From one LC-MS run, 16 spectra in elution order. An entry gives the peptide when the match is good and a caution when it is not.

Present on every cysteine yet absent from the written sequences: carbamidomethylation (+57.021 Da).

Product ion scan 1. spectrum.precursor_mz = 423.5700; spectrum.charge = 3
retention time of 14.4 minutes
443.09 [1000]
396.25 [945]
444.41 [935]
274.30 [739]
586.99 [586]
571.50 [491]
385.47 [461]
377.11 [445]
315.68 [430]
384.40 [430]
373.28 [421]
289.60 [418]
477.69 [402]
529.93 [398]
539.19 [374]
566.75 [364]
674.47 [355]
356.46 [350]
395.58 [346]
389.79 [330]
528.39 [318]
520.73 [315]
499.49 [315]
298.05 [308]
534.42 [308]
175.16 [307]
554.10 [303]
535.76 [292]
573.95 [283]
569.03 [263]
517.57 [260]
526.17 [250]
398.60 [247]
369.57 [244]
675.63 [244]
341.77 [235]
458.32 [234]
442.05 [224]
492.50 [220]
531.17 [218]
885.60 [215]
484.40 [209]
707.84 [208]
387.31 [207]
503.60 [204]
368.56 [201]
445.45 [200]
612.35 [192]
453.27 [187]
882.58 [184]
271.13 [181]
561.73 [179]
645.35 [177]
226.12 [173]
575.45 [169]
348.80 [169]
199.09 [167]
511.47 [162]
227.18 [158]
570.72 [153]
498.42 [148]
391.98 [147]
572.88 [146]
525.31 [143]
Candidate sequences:
- KAAISGEN(-nh3)AGLVR: likely, 70%
- something unlisted: unlikely, 30%
Interpreted peaks: 175.16: y1 | 271.13: b3 | 274.30: y2 | 384.40: b4 | 387.31: y3 | 442.05: b10++ | 444.41: y4 | 445.45: y4 13C | 498.42: b11++ or y5-NH3 | 528.39: b6 | 535.76: y11++ | 612.35: y6 | 882.58: b10 | 885.60: y9

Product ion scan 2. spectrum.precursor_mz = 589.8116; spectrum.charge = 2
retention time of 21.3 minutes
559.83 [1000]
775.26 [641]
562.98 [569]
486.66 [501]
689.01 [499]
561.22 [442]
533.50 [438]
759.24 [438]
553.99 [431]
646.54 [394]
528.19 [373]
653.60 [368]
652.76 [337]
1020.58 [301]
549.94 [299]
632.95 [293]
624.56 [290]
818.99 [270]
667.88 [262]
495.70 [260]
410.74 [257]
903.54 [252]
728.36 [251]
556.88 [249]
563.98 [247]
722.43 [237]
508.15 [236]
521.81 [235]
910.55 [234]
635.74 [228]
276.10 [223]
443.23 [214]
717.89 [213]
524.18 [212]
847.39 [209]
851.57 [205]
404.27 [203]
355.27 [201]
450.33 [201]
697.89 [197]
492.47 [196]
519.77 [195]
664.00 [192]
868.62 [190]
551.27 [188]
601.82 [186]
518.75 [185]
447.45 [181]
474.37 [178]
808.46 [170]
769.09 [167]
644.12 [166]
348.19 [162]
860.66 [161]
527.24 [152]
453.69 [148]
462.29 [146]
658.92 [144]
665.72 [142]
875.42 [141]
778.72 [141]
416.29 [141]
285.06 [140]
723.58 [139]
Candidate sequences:
- FKQELNGNTK: unlikely, 25%
- something unlisted: likely, 75%
Interpreted peaks: 404.27: b3 | 533.50: y5 or b4 | 646.54: y6 | 775.26: y7 | 903.54: y8

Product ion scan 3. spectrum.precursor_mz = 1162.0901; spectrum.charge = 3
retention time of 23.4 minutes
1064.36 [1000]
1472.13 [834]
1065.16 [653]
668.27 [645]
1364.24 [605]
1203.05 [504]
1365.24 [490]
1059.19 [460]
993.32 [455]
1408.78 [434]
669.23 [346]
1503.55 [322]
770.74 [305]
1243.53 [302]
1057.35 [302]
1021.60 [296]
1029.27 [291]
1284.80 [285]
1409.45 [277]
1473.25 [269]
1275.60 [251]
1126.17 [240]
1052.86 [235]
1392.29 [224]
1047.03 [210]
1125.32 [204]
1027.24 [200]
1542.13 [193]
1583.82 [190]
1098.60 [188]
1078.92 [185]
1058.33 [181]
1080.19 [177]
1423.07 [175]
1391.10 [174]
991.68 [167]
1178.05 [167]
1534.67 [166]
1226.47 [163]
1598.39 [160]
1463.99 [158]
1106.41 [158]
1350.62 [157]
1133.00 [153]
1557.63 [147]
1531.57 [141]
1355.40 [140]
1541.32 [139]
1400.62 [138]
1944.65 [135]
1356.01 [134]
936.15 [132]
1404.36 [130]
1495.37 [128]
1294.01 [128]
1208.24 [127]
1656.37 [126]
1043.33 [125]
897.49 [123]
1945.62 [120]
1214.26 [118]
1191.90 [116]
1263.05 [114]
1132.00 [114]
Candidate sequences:
- CDQHTDCYSCTANTNDCHWCNDHCVPR via the M+1 peak: possible, 45%
- CDQHTDCYSCTAN(deam)TNDCHWCNDHCVPR: unlikely, 20%
- CDQHTDCYSCTANTN(deam)DCHWCNDHCVPR: unlikely, 20%
- something unlisted: unlikely, 15%
From protein: Attractin (ATRN, O75882)
Interpreted peaks for the first candidate: 668.27: y5 | 669.23: y5 13C | 770.74: y11++ | 897.49: y7 | 936.15: y14++ | 993.32: y15++ | 1043.33: b17-H2O++ | 1057.35: y8 | 1058.33: y8 13C | 1078.92: y17++ | 1080.19: b8 | 1214.26: b19++ | 1226.47: y9-NH3 | 1243.53: y9 | 1294.01: b20++ | 1364.24: y21++ | 1408.78: b22++ | 1472.13: y23++ | 1531.57: y24-H2O++

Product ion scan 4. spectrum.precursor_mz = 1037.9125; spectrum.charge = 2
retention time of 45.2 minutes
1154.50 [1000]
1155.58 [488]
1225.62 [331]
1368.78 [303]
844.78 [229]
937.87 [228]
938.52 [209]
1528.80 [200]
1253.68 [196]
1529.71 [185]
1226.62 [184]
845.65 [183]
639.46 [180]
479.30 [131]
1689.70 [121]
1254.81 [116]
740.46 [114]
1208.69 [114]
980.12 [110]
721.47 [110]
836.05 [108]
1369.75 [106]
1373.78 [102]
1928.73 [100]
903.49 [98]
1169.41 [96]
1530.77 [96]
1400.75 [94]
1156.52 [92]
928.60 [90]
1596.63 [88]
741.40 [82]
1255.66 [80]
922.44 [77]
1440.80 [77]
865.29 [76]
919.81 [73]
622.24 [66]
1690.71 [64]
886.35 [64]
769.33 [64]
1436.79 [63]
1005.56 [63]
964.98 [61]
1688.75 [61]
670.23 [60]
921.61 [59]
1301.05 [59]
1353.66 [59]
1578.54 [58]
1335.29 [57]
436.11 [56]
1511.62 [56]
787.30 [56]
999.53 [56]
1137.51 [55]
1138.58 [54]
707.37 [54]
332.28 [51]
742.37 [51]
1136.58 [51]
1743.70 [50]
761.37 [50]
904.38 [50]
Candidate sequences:
- SLGECCDVED(-h2o)STTCFNAK: possible, 55%
- SLGECCDVE(-h2o)DSTTCFNAK: unlikely, 20%
- SLGECCDVEDST(-h2o)TCFNAK: unlikely, 5%
- something unlisted: unlikely, 20%
These differ only in where the modification sits.
From protein: Vitamin D-binding protein (GC, P02774)
Interpreted peaks for the first candidate: 332.28: y3 | 479.30: y4 | 622.24: y5-NH3 | 639.46: y5 | 707.37: b6 | 740.46: y6 | 836.05: y14-H2O++ | 844.78: y14++ | 903.49: b8-H2O | 904.38: b8-H2O 13C | 921.61: b8 | 928.60: y8 | 937.87: y16++ | 1136.58: y10-H2O | 1137.51: y10-NH3 | 1154.50: y10 | 1155.58: y10 13C | 1253.68: y11 | 1254.81: y11 13C | 1368.78: y12 | 1369.75: y12 13C | 1436.79: b13 | 1511.62: y13-NH3 | 1528.80: y13 | 1529.71: y13 13C | 1578.54: b14-H2O | 1596.63: b14 | 1688.75: y14 | 1743.70: b15 | 1928.73: b17

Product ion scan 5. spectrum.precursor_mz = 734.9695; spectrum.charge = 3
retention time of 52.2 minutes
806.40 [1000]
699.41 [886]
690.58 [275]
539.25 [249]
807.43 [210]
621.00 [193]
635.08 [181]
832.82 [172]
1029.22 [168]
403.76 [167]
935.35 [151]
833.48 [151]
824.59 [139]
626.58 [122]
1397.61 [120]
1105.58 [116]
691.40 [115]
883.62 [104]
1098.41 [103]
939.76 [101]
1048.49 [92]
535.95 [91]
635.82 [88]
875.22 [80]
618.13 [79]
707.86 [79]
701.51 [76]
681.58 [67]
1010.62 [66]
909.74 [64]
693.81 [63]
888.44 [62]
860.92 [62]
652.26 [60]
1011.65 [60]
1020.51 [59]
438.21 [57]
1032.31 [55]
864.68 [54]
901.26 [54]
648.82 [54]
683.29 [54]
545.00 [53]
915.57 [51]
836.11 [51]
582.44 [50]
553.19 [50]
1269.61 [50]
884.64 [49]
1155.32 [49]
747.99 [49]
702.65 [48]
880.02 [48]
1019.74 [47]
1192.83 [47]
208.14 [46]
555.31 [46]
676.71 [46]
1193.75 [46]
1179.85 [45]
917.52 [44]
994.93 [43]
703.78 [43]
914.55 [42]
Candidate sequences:
- MHSM(ox)N(-nh3)GFMYGNQPGLTMCK: unlikely, 30%
- M(ox)HSMN(-nh3)GFMYGNQPGLTMCK: unlikely, 20%
- MHSMN(-nh3)GFM(ox)YGNQPGLTMCK: unlikely, 20%
- something unlisted: unlikely, 30%
These differ only in where the modification sits.
Interpreted peaks for the first candidate: 403.76: y7++ | 438.21: y3 | 539.25: y4 | 553.19: y10++ | 635.08: y11++ or b11++ | 652.26: y5 | 699.41: b12++ | 747.99: b13++ | 806.40: y7 | 807.43: y7 13C | 832.82: b15++ | 883.62: b16++ | 935.35: b8 | 1029.22: b18++ | 1048.49: y9 | 1098.41: b9 | 1105.58: y10 | 1155.32: b10 | 1269.61: b11 | 1397.61: b12

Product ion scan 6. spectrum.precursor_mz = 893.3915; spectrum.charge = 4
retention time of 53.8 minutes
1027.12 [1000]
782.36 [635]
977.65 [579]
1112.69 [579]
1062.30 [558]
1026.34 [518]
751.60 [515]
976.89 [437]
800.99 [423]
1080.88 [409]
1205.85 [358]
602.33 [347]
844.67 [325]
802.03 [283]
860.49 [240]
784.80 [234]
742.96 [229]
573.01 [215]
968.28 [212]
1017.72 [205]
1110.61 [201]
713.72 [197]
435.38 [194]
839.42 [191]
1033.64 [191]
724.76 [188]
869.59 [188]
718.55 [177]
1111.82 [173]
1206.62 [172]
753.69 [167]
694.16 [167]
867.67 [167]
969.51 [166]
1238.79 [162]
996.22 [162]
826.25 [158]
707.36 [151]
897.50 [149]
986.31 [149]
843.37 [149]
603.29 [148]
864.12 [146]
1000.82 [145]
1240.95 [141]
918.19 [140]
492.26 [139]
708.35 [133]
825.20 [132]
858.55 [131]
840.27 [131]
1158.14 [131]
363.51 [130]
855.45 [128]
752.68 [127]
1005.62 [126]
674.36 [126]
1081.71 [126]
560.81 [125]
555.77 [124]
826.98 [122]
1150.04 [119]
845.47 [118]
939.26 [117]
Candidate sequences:
- QCRPNGM(ox)WDGETAVCDN(deam)GAGHCPNPGISLGAVR: possible, 45%
- QCRPNGM(ox)WDGETAVCDNGAGHCPN(deam)PGISLGAVR: unlikely, 20%
- QCRPNGMW(ox)DGETAVCDN(deam)GAGHCPNPGISLGAVR: unlikely, 15%
- something unlisted: unlikely, 20%
These differ only in where the modification sits.
Interpreted peaks for the first candidate: 602.33: y6 | 603.29: y6 13C | 753.69: y15++ | 782.36: y16++ | 839.42: y17++ | 860.49: b7 | 869.59: y9 | 976.89: y19++ | 996.22: b17-H2O++ | 1026.34: y20++ | 1033.64: b18++ | 1062.30: y21++ | 1080.88: y11 | 1081.71: y11 13C | 1112.69: y22++ | 1205.85: y24++ | 1240.95: y12

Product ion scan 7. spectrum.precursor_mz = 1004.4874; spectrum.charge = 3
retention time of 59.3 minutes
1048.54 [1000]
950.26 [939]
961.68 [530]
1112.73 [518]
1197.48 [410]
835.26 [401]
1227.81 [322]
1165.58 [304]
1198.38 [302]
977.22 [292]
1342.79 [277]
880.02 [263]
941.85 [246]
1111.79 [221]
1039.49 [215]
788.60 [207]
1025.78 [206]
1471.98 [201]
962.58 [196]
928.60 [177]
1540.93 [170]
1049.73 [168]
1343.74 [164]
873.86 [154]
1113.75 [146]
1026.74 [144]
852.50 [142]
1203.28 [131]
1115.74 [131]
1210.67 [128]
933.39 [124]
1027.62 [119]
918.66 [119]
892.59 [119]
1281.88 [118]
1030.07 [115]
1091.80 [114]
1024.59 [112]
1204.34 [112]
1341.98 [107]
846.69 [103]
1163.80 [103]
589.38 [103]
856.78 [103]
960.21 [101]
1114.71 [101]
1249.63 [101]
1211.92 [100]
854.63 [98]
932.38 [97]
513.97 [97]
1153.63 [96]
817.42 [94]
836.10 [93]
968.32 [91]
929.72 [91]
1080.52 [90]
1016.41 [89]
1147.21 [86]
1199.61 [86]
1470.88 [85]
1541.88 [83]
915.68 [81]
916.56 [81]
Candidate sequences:
- GMADQDGLKPTIDKPSEDSPPLEM(ox)LGPR via the M+1 peak: possible, 60%
- something unlisted: possible, 40%
Interpreted peaks: 788.60: b8 | 835.26: y15++ | 892.59: y16++ or b17++ | 928.60: y8 | 929.72: y8 13C | 950.26: b18++ | 1025.78: y9 | 1026.74: y9 13C | 1112.73: y10 | 1113.75: y10 13C | 1147.21: b22++ | 1197.48: y22++ | 1210.67: b12-NH3 or y11-NH3 | 1211.92: b23++ | 1227.81: y11 or b12 | 1341.98: b25++ | 1342.79: b13 | 1343.74: b13 13C | 1470.88: b14 | 1540.93: y14 | 1541.88: y14 13C

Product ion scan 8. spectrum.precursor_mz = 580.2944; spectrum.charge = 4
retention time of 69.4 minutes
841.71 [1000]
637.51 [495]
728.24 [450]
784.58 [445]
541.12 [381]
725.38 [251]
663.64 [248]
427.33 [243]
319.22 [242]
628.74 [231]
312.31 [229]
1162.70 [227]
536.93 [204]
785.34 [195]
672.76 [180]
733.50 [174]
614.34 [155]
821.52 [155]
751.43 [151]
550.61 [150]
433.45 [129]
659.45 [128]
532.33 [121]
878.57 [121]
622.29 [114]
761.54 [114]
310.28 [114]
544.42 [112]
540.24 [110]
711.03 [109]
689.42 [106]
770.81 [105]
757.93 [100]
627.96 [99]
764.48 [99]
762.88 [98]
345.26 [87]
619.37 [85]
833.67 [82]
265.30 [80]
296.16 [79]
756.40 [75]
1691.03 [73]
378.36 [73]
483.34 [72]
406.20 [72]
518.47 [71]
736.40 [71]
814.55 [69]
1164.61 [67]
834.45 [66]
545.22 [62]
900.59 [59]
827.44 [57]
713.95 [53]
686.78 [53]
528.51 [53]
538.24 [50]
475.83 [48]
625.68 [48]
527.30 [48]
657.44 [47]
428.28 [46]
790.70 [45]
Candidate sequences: none found

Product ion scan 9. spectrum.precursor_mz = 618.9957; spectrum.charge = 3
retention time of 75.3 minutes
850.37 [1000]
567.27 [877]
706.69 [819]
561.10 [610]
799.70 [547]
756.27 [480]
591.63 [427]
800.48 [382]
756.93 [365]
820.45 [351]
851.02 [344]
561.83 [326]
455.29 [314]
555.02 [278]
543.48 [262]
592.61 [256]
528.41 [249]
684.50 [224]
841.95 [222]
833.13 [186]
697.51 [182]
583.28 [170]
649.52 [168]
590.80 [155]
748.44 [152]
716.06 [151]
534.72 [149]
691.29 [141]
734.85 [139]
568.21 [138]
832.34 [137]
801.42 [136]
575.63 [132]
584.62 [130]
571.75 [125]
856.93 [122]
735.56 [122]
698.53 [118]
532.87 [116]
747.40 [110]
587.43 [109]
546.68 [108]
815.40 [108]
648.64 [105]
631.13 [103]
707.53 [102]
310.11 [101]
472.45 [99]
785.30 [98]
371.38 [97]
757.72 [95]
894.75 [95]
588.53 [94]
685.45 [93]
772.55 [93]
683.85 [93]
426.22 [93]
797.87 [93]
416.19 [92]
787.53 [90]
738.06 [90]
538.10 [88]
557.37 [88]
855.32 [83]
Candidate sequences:
- GVTSVS(fo)QIFHSPDLAIR: likely, 80%
- GVTSVSQIFHS(fo)PDLAIR: unlikely, 10%
These differ only in where the modification sits.
From protein: Plasma protease C1 inhibitor (SERPING1, P05155)
Interpreted peaks for the first candidate: 426.22: b5-H2O | 472.45: y4 | 528.41: y9++ | 567.27: y15+++ | 587.43: y5 | 684.50: y6 | 685.45: y6 13C | 706.69: y12++ | 756.27: y13++ | 799.70: y14++ | 850.37: y15++

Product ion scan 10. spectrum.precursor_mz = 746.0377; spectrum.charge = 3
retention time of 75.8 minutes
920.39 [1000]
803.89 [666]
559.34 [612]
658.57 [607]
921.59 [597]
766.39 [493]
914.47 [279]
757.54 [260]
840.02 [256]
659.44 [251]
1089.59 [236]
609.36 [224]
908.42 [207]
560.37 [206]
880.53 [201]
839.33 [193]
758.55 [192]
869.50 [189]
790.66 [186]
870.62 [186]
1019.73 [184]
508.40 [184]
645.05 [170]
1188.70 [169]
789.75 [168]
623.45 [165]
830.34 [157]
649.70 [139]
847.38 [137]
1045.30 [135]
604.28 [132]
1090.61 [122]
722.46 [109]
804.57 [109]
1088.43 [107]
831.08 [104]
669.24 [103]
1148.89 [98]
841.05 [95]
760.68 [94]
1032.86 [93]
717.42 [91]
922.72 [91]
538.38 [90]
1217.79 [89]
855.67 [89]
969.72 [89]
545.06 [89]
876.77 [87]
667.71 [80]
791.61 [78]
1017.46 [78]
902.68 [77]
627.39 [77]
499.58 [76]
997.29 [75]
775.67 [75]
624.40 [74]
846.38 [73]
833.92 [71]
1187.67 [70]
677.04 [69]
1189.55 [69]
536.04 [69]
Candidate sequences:
- KLGQSLDCN(deam)AEVYVVPWEK: probable, 90%
- KLGQ(deam)SLDCNAEVYVVPWEK: unlikely, 5%
These differ only in where the modification sits.
Theoretical neutral mass: 2235.0882 Da | From protein: Kininogen-1 (KNG1, P01042)
Interpreted peaks for the first candidate: 536.04: b10-H2O++ | 545.06: b10++ | 559.34: y4 | 560.37: y4 13C | 609.36: b11++ or b6-H2O | 627.39: b6 | 658.57: y5 | 659.44: y5 13C | 757.54: y6 | 920.39: y7 | 921.59: y7 13C | 969.72: y16++ | 1017.46: b9 | 1019.73: y8 | 1088.43: b10 | 1148.89: y9 | 1217.79: b11

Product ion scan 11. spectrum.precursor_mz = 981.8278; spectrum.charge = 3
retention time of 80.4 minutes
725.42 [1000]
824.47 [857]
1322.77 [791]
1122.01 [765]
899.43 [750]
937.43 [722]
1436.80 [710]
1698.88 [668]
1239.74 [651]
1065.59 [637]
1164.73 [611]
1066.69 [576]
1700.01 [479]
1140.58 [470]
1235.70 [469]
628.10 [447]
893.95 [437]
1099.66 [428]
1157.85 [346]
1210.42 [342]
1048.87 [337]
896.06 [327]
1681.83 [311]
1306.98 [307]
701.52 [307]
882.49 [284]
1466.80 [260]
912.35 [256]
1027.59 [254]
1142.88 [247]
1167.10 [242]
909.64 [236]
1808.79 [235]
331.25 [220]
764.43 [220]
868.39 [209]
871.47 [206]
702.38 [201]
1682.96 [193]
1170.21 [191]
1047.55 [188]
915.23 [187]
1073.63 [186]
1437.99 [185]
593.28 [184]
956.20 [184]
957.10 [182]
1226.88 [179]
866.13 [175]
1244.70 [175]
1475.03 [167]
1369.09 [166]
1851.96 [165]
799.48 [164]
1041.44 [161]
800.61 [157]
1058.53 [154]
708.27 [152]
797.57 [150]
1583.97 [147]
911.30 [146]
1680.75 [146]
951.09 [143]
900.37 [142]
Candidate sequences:
- SVLRPSQFGGQ(deam)PCTAPLVAFQPCIPSK: unlikely, 25%
- SVLRPSQ(deam)FGGQPCTAPLVAFQPCIPSK: unlikely, 20%
- SVLRPSQFGGQPCTAPLVAFQ(deam)PCIPSK: unlikely, 10%
- something unlisted: possible, 45%
These differ only in where the modification sits.
Interpreted peaks for the first candidate: 331.25: y3 | 701.52: y6 | 708.27: b13++ | 882.49: y24+++ | 893.95: y16++ | 899.43: b17++ | 1047.55: y9 | 1058.53: b20++ | 1122.01: b21++ | 1140.58: b11-H2O | 1244.70: y23++ | 1306.98: b24++ | 1322.77: y24++

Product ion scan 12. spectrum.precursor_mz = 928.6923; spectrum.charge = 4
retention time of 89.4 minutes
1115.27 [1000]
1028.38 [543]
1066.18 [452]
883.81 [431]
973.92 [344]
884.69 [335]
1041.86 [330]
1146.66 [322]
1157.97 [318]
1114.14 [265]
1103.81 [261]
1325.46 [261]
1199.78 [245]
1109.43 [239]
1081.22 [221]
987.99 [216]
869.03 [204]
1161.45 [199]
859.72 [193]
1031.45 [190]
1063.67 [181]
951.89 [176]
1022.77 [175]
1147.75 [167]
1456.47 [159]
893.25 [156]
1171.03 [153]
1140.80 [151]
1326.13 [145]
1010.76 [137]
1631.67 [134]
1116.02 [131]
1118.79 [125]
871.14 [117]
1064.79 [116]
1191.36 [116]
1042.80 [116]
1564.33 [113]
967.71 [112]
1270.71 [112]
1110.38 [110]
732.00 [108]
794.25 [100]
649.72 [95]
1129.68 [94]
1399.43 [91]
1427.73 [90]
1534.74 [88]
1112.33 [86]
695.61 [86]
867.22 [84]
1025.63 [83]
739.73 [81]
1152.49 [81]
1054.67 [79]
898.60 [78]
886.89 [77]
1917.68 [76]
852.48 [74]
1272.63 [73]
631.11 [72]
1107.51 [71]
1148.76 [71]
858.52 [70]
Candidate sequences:
- (fo)-NVQFNYPHTSVTDVTQNNFHNYFGGSEIVVAGK: unlikely, 35%
- something unlisted: likely, 65%
Interpreted peaks: 631.11: b5 | 739.73: y14++ | 859.72: y9 | 883.81: b22+++ | 898.60: y10-H2O | 951.89: b24+++ | 973.92: y27+++ | 1028.38: b8 | 1041.86: y19++ | 1063.67: y11 | 1064.79: y11 13C | 1066.18: y29+++ | 1115.27: y30+++ | 1129.68: b9 | 1146.66: b30+++ | 1157.97: y31+++ | 1325.46: b22++

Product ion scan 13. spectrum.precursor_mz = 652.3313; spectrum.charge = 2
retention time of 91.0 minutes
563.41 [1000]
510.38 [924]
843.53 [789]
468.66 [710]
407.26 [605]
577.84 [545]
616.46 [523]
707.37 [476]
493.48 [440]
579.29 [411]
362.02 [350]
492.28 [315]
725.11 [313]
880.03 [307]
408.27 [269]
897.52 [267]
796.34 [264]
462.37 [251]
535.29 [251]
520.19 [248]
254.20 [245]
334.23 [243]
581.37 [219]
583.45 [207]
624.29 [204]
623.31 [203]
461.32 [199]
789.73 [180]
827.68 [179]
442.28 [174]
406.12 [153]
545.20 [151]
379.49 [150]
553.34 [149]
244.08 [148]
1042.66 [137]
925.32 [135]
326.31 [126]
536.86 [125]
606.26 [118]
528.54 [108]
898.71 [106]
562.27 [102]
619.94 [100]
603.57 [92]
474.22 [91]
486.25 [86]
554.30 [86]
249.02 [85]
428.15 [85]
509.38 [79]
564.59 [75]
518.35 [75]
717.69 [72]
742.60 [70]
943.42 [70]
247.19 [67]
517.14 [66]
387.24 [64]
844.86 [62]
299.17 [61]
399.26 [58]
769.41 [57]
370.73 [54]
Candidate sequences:
- (fo)-YGLVTYATYPK: probable, 85%
- something unlisted: unlikely, 15%
Theoretical neutral mass: 1302.6496 Da | From protein: Complement factor B (CFB, P00751)
Interpreted peaks: 244.08: y2 | 249.02: b2 | 334.23: a3 | 362.02: b3 | 407.26: y3 | 461.32: b4 | 528.54: y9++ | 562.27: b5 | 579.29: y5 | 707.37: b6-H2O | 725.11: b6 | 742.60: y6 | 796.34: b7 | 843.53: y7 | 897.52: b8 | 898.71: b8 13C

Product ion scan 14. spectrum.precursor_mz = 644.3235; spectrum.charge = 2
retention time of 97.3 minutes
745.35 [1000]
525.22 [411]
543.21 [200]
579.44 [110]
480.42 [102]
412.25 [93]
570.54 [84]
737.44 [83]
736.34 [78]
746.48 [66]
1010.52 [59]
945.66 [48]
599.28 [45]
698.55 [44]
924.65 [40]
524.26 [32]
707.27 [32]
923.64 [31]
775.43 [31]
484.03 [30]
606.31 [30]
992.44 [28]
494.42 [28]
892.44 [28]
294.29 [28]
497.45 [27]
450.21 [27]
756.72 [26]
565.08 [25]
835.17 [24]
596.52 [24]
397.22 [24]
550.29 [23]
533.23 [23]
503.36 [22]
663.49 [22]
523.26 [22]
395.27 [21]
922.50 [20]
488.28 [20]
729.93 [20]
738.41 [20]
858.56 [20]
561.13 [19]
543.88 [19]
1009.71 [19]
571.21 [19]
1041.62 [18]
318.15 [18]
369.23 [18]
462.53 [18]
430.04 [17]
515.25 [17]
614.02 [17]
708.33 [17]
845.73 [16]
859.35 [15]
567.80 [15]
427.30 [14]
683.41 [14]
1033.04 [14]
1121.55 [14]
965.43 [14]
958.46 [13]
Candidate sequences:
- (fo)-WQSIPLCVEK: unlikely, 30%
- something unlisted: likely, 70%
Interpreted peaks: 412.25: b3-H2O | 525.22: b4-H2O | 543.21: b4 | 736.34: b6-NH3 | 745.35: y6 | 746.48: y6 13C | 945.66: y8

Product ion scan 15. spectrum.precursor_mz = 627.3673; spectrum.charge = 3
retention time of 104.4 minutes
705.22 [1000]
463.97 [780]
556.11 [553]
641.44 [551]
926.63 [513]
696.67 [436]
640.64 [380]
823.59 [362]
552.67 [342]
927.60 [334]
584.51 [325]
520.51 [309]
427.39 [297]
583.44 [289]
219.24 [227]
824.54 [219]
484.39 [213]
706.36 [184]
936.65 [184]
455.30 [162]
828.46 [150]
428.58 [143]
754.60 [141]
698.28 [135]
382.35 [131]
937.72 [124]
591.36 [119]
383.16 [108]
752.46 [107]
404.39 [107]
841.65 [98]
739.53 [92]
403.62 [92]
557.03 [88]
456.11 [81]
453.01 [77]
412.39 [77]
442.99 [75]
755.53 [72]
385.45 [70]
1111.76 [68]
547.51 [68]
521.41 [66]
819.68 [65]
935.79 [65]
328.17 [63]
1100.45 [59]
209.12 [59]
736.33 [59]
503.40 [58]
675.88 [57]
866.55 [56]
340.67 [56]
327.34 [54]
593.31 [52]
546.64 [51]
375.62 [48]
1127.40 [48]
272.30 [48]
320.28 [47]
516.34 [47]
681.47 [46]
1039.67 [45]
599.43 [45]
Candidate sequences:
- QPFVQGLALYT(-h2o)PVVLPR: probable, 90%
Theoretical neutral mass: 1879.0720 Da | From protein: Angiotensinogen (AGT, P01019)
Interpreted peaks: 209.12: b2-NH3 | 272.30: y2 | 382.35: y7++ | 385.45: y3 | 412.39: b8-H2O++ | 463.97: y8++ | 484.39: y4 | 520.51: y9++ | 556.11: y10++ | 583.44: y5 | 640.64: b12-H2O++ or y12++ | 705.22: y13++ | 739.53: b14-H2O++ | 752.46: b7-H2O | 754.60: y14++ | 828.46: y15++ | 841.65: b8 | 926.63: y8 | 927.60: y8 13C | 936.65: b9-H2O | 937.72: b9-H2O 13C | 1039.67: y9

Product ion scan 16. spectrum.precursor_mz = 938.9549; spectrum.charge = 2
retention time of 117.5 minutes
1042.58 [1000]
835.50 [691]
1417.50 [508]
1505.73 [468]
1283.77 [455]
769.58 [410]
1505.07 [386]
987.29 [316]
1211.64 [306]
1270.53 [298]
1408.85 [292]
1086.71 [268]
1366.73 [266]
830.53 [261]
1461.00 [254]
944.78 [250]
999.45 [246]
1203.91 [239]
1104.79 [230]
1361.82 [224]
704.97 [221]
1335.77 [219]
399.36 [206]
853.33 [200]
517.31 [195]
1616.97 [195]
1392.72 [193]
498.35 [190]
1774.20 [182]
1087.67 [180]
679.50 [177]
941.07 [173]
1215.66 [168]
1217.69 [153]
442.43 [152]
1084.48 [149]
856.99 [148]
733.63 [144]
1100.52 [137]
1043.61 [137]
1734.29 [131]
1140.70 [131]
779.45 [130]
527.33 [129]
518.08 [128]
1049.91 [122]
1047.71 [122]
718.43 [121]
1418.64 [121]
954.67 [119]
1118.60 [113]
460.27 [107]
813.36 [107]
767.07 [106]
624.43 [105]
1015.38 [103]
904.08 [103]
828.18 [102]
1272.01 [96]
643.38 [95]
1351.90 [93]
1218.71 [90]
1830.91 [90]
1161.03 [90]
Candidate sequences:
- (fo)-EQLQDMGLVDLFSPEK: probable, 90%
Theoretical neutral mass: 1875.8924 Da | From protein: Antithrombin-III (SERPINC1, P01008)
Interpreted peaks: 399.36: b3 | 442.43: y4-H2O | 460.27: y4 | 527.33: b4 | 624.43: b5-H2O | 813.36: b7-NH3 | 830.53: b7 | 835.50: y7 | 1042.58: b9 | 1043.61: b9 13C | 1047.71: y9 | 1086.71: y10-H2O | 1087.67: y10-H2O 13C | 1104.79: y10 | 1140.70: b10-NH3 | 1217.69: y11-H2O | 1218.71: y11-H2O 13C | 1270.53: b11 | 1417.50: b12 | 1418.64: b12 13C | 1505.07: b13

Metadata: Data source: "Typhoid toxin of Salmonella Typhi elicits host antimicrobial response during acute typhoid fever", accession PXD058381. The analysed material came from Homo sapiens. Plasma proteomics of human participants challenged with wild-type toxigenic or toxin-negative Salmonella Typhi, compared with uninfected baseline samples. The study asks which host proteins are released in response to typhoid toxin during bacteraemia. The sample: material: blood plasma, immunodepleted of 14 abundant proteins. The sample was digested using trypsin. Recorded with CID fragmentation (instrument: LTQ Orbitrap Elite). Fragment tolerance: 0.5 m/z.